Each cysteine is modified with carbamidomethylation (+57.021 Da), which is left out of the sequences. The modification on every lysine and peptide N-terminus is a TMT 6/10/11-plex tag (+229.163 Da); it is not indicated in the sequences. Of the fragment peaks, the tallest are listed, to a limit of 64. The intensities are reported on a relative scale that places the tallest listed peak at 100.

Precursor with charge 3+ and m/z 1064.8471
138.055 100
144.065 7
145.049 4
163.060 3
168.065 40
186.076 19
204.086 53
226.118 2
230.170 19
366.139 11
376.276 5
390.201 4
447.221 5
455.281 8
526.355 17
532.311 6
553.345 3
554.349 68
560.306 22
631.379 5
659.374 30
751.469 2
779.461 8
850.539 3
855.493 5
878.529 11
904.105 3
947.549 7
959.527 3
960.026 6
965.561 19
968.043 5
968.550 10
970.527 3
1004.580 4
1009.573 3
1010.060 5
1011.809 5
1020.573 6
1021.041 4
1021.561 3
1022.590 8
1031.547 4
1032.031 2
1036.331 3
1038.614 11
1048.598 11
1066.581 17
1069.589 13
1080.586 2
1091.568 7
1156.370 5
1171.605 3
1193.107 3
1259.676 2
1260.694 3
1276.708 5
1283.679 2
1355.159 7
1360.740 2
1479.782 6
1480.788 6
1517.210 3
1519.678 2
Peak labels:
138.055	oxonium HexNAc fragment
144.065	oxonium HexNAc fragment
168.065	oxonium HexNAc-2H2O
186.076	oxonium HexNAc-H2O
204.086	oxonium HexNAc
230.170	tag ion
366.139	oxonium HexHexNAc
376.276	y1
390.201	b1
447.221	b2
532.311	a3
560.306	b3
631.379	a4
659.374	b4
855.493	b6
968.043	Y0++
968.550	Y0++ iso1
1069.589	Y1++
1080.586	y7
1259.676	y9-NH3
1276.708	y9
Top hit: CGLVPVLAENYN[Glycan:HexNAc3Hex4]K 90%
Modifications: an N-glycan of composition HexNAc3Hex4 on N12; Chemical formula: C129[13C]8H224N22[15N]2O59S; Precursor mass error: -0.0 ppm; Cleavages seen: 6 of 12; Measured neutral mass: 3191.519 Da

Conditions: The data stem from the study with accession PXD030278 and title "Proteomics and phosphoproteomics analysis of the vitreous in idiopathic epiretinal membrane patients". Species of origin: Homo sapiens. Proteolytic enzyme: trypsin. Fragment spectra were generated by HCD and measured on Orbitrap Exploris 480.